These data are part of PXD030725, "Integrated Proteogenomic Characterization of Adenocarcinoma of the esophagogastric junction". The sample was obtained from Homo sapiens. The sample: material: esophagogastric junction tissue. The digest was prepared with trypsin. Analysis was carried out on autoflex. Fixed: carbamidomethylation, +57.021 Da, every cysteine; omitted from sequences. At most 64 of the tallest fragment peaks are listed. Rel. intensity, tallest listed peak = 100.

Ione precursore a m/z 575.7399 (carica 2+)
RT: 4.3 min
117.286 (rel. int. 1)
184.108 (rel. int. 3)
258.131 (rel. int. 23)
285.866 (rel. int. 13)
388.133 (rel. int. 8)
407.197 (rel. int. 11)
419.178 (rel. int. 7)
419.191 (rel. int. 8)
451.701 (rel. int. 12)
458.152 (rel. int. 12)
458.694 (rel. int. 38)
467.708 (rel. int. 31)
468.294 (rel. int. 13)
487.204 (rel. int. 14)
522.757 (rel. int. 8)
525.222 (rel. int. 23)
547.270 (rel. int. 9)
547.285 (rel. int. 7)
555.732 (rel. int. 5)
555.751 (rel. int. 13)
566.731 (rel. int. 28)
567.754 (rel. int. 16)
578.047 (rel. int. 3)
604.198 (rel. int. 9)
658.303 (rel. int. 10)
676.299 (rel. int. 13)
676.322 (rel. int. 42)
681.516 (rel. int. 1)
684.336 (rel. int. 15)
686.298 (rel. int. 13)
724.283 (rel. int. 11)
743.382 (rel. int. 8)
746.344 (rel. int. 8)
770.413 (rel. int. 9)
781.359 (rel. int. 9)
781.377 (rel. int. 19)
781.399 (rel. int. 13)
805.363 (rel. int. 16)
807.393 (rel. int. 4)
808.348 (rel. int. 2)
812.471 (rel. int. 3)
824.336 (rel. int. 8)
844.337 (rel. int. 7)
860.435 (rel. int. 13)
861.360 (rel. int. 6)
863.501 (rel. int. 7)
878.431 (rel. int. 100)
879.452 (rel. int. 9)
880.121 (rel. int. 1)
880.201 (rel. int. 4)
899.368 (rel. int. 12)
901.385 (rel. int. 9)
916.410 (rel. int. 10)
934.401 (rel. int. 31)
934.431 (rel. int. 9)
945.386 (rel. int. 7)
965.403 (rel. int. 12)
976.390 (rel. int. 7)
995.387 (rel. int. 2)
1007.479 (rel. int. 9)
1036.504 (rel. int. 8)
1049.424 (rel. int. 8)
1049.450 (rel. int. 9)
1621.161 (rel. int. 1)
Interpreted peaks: internal EEE = 388.133 | y3+ = 419.191 | y7++ = 467.708 | y8++ = 525.222 | y4+ = 547.285 | prec-H2O++ = 566.731 | b5+ = 604.198 | y5-H2O+ = 658.303 | y5+ = 676.322 | y6+ = 805.363 | b7-NH3+ = 844.337 | b7+ = 861.360 | y7-H2O+ = 916.410 | y7+ = 934.401 | b8+ = 976.390 | y8+ = 1049.450
Best hit: TDEEEKEDR (very strong)
PTMs: none; Chemical formula: C44H71N13O23; Theoretical neutral mass: 1149.4786 Da; Explained intensity: 31%; Cleavages seen: 8 of 8; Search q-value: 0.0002; Residues whose order the peaks leave open: none